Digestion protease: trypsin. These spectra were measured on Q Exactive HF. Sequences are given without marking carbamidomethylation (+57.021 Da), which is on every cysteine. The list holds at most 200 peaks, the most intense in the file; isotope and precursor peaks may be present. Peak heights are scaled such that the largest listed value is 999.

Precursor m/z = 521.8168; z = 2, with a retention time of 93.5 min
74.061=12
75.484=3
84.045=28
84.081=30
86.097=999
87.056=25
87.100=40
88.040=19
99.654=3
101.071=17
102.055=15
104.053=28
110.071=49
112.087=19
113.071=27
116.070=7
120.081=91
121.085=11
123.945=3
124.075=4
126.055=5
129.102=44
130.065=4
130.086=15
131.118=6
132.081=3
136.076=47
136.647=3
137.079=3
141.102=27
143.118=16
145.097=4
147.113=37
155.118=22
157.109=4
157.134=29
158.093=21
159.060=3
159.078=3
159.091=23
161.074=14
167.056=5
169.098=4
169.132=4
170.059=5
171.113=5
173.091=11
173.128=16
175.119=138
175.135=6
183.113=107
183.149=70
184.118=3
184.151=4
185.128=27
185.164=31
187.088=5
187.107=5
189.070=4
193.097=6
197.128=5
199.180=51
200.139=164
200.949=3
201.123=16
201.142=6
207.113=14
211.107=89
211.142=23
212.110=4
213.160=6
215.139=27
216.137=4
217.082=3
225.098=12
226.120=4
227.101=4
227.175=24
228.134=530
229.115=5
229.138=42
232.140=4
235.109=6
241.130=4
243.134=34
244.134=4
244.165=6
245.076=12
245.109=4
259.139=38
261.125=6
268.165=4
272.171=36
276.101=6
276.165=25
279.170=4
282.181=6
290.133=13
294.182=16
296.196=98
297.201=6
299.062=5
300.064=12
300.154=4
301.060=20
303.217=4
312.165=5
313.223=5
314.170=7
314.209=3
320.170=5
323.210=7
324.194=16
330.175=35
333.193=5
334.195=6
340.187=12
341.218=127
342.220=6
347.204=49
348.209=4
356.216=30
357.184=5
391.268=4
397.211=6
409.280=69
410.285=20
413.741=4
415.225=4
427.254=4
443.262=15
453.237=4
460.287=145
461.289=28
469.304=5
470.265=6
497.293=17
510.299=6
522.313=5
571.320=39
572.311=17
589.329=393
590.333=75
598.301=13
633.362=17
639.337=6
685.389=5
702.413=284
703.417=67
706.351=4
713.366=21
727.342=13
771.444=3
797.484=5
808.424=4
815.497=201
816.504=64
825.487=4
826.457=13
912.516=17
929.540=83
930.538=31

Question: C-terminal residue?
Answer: R (arginine).

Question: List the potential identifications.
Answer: INLIELATR [almost certain]

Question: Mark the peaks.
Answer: Imm-L/I = 86.097; b2 = 228.134; y5 = 589.329; y6 = 702.413; y7 = 815.497; a2 = 200.139; y4 = 460.287; y1 = 175.119; b3 = 341.218; b2-NH3 = 211.107; y8 = 929.540; y5 iso1 = 590.333; y6 iso1 = 703.417; y7 iso1 = 816.504; internal-LI-CO = 199.180; y3 = 347.204; b2 iso1 = 229.138; Imm-L/I iso1 = 87.100; y5-H2O = 571.320; y2-NH3 = 259.139; y3-NH3 = 330.175; internal-IE = 243.134; y8 iso1 = 930.538; internal-LIE = 356.216; internal-LA-CO = 157.134; y4 iso1 = 461.289; Imm-E-H2O = 84.045; internal-IE-CO = 215.139; internal-LA = 185.128; Imm-N = 87.056; y2 = 276.165; internal-LI = 227.175; y1-NH3 = 158.093; Imm-R-NH3 = 112.087; y8-NH3 = 912.516; b3-NH3 = 324.194; y4-NH3 = 443.262; Imm-E = 102.055; Imm-T = 74.061; internal-AT = 173.091; b3-H2O = 323.210; internal-ELA = 314.170; a2 iso1 = 201.142; b3 iso1 = 342.220; internal-LIEL = 469.304; a3 = 313.223; y7-H2O = 797.484; y6-NH3 = 685.389; internal-IELA = 427.254; y1-H2O = 157.109; b2-NH3 iso1 = 212.110; y3 iso1 = 348.209; internal-IE iso1 = 244.134; internal-AT-CO = 145.097

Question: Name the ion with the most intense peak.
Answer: mz=86.097; ion=Imm-L/I; description=the immonium ion of leucine or isoleucine

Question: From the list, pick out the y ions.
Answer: y1, y2, y3, y4, y5, y6, y7 and y8.